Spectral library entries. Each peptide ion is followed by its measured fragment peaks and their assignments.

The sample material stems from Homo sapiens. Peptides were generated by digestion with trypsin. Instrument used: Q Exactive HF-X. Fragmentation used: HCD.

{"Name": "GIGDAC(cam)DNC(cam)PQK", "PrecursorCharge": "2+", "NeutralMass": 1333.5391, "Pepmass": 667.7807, "ms2": [[1164.428,28,"y10"],[1090.211,10],[993.382,9],[992.403,20,"y8"],[921.359,17,"y7"],[761.322,25,"y6"],[649.652,11],[646.297,15,"y5"],[545.723,8],[532.253,9,"y4"],[527.119,7],[512.368,9],[372.226,36,"y3"],[359.030,30],[355.072,8],[338.009,7],[306.760,7],[301.289,34],[301.115,7],[257.206,7],[236.939,8],[228.136,11,"b3"],[225.044,7],[171.113,27,"b2"],[147.113,14,"y1"],[143.118,100,"a2"],[143.107,12],[139.543,8],[138.055,11],[134.198,7],[129.147,7]]}
How sure: 99%

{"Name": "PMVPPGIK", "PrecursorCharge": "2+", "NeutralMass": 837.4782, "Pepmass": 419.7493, "ms2": [[753.451,2],[741.438,16,"y7"],[735.448,3],[685.329,3],[668.403,6],[664.395,2],[650.394,5],[610.396,31,"y6"],[610.288,2],[595.328,2],[592.388,2],[583.353,3],[579.300,5,"b6"],[570.305,2],[565.341,4],[551.304,3,"a6"],[511.395,1],[511.327,100,"y5"],[493.315,13],[464.288,4],[414.274,20,"y4"],[414.216,2],[410.752,2],[410.258,2],[392.889,1],[383.837,2],[383.231,12],[368.731,2],[368.229,2],[365.220,15,"int(PPGI)"],[343.201,2],[337.225,9],[328.169,11,"b3"],[317.221,4,"y3"],[317.183,2],[312.693,3],[301.287,3],[291.172,2],[286.176,1],[276.171,2],[270.167,24],[268.167,2,"int(PGI)"],[261.162,17],[260.198,2,"y2"],[257.159,4],[252.135,6,"int(PPG)"],[248.153,5],[231.117,2,"int(MV)"],[229.128,3],[229.102,68,"b2"],[218.636,2],[214.631,2],[203.122,3,"int(MV-CO)"],[201.125,1],[201.107,62,"a2"],[201.086,3],[197.130,6,"int(VP)"],[195.114,3,"int(PP)"],[192.618,2],[175.120,3],[169.134,5,"int(VP-CO)"],[167.035,2],[164.108,2],[153.103,42],[149.024,20],[147.114,14,"y1"],[138.091,1],[136.076,4],[130.087,10,"y1-NH3"],[129.103,7,"y1-H2O"],[127.087,2],[120.082,2],[112.076,2],[104.054,2,"Imm-M"]]}
How sure: 99%

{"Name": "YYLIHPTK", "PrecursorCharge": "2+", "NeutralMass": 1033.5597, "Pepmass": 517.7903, "ms2": [[871.506,9,"y7"],[708.442,29,"y6"],[690.436,2,"y6-H2O"],[595.359,8,"y5"],[527.298,5,"int(YLIH)"],[499.709,1],[499.306,2],[482.345,1],[482.273,11,"y4"],[464.263,9,"y4-H2O"],[440.218,4,"b3"],[436.257,2,"y7 2+"],[364.235,22,"int(LIH)"],[345.214,32,"y3"],[327.200,4,"y3-H2O"],[327.135,18,"b2"],[301.299,3],[299.140,59,"a2"],[279.146,1],[277.156,2,"int(YL)"],[254.118,1],[251.151,2,"int(IH)"],[248.161,4,"y2"],[235.119,10,"int(HP)"],[234.124,1],[199.181,1],[199.109,1,"int(PT)"],[147.113,5,"y1"],[136.076,100,"Imm-Y"],[130.087,1,"y1-NH3"],[129.103,3,"y1-H2O"],[119.049,2],[110.072,11,"Imm-H"]]}
How sure: 99%